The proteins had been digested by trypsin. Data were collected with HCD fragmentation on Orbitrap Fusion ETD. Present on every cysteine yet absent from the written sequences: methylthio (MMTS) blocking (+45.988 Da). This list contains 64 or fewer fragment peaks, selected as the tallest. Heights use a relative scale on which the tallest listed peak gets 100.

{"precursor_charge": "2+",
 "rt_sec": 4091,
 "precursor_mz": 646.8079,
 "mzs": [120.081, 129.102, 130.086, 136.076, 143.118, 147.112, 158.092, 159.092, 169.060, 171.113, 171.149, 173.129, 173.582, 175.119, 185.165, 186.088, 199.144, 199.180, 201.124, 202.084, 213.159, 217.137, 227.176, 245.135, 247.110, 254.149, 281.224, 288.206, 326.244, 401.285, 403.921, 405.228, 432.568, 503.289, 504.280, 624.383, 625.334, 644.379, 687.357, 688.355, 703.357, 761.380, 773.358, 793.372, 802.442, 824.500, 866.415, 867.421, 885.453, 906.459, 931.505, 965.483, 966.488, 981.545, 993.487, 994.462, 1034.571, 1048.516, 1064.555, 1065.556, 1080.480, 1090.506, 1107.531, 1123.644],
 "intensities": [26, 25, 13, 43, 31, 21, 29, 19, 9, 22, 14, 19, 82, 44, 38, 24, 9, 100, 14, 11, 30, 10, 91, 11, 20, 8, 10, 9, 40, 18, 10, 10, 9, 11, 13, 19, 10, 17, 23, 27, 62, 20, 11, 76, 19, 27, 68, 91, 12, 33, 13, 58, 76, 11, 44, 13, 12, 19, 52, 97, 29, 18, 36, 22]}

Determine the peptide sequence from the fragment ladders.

Given a precursor m/z of 646.8079 and a charge of 2+, the neutral mass equals 1291.601 Da.

Starting from water plus a proton (19.018), the y series reads from the C-terminus:
y1 175.119: +156.101 = R
y2 288.206: +113.087 = L/I
y3 401.285: +113.079 = L/I
y5 644.379: +243.094 = perhaps D + Q, or E + N, or G + W (order unknown)
y6 793.372: +148.993 = C(+45.99)
y7 906.459: +113.087 = L/I
y8 993.487: +87.028 = S
y9 1107.531: +114.044 = N
Remaining mass between the last y ion and MH+: 185.08 = perhaps A + N, or G + Q (order unknown)

Partial sequence: {185.08}NSLC{243.094}LLR. L is written for L/I.

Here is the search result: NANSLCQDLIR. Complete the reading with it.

NA accounts for the 185.08 gap (calc. 185.080).
QD accounts for the 243.094 gap (calc. 243.086).
Its calculated mass is 1291.601 Da, and the precursor gives 1291.601.

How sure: 99%
Peak labels: {"a2": 158.092, "b2-NH3": 169.060, "y1": 175.119, "b2": 186.088, "y2": 288.206, "y3": 401.285, "y5": 644.379, "y6": 793.372, "y7": 906.459, "y8": 993.487, "y9-NH3": 1090.506, "y9": 1107.531}